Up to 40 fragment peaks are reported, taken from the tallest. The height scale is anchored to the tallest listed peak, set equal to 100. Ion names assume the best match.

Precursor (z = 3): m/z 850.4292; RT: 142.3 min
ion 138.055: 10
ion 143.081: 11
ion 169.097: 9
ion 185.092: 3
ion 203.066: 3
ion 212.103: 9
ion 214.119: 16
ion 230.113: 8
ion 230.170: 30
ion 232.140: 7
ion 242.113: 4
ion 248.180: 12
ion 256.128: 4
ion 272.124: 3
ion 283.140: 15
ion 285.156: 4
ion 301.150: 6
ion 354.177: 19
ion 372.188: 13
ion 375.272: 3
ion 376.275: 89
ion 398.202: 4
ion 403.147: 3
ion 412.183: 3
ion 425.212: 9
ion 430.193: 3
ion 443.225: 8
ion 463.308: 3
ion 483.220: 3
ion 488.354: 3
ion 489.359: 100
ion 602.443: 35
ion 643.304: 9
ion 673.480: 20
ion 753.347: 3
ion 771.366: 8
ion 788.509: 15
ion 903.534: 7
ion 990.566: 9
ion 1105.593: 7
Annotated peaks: 376.28 y1+; 489.36 y2+; 602.44 y3+; 673.48 y4+; 788.51 y5+; 903.53 y6+; 990.57 y7+; 1105.59 y8+; 143.08 b2+; 214.12 b3+; 285.16 b4+; 372.19 b5+; 443.23 b6+; 643.30 b8+; 771.37 b10+; 354.18 b5-H2O+; 425.21 b6-H2O+; 753.35 b10-H2O+; 203.07 int DS; 212.10 int AAS-H2O; 230.11 int AAS; 272.12 int AAE; 301.15 int AAAS; 403.15 int GTED; 230.17 whole tag
Best match: AAAASAAEAGIATTGTEDSDDALLK(+229.16) [almost certain]
Modified residues: a TMT 6/10/11-plex tag on K25
Molecular formula: C103[13C]4H178N27[15N]O43
Mass error: -1.9 ppm
Backbone bonds with an ion: 15 of 24
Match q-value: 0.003
Observed mass: 2548.266 Da
Order not shown by the fragments: A7-E8, A9-G10, I11-E17

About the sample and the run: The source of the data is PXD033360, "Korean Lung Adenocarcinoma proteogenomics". Source species: Homo sapiens. Conditions of this sample: material: lung tissue; clinical group: never-smoker lung adenocarcinoma without EGFR or ALK alteration; extract: tryptic peptides, high-pH reversed-phase fraction, global proteome; fraction: 23. Digestion enzyme: trypsin. Instrument = Q Exactive; fragmentation = HCD.